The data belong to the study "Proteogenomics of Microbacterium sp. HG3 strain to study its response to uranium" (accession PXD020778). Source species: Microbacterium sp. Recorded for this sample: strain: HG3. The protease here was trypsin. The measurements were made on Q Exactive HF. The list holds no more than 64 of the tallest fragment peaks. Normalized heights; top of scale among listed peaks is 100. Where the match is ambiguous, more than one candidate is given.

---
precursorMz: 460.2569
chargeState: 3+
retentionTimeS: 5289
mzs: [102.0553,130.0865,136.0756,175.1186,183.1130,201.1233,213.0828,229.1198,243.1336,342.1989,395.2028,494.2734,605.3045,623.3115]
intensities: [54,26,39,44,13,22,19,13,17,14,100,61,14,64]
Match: TTILEVVEVGYR
ID confidence: 90%
Modified residues: none
Theoretical neutral mass: 1377.7504 Da
Precursor mass error: -1.1 ppm
Intensity explained: 85%
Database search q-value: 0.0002
Residues the ladder does not order: T1-V7, G10-Y11
Annotation: 102.0553 [immonium E], 136.0756 [immonium Y], 175.1186 [y1], 201.1233 [EV-CO internal], 229.1198 [EV internal], 243.1336 [LE internal], 395.2028 [y3], 494.2734 [y4], 605.3045 [y5-H2O], 623.3115 [y5]